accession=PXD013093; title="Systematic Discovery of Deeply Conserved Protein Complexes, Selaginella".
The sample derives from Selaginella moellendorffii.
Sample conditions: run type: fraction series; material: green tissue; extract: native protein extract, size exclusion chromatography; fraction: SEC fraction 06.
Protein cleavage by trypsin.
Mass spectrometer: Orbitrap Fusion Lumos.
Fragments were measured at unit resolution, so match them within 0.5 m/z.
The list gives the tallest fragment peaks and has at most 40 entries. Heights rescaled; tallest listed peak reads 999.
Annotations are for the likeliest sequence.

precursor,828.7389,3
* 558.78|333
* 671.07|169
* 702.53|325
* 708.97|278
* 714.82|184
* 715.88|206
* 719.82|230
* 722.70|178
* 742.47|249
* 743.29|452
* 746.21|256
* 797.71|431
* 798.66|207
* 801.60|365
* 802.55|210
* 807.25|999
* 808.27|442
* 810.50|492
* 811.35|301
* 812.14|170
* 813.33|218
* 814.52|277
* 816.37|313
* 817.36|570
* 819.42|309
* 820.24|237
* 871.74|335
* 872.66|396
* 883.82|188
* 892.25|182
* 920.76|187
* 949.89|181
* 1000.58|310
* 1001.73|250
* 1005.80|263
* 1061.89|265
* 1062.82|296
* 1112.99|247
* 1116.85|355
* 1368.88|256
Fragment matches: y14^2+ at 743.29, y10 at 1116.85, b8 at 871.74, b9 at 1000.58, b20^2+ at 1061.89, b13 at 1368.88, b9 isotope at 1001.73, b7 at 742.47, y21-18^2+ at 1112.99, y8 at 920.76
Top hit: LEEGEALEEPAEAPVVDELTSTR 60%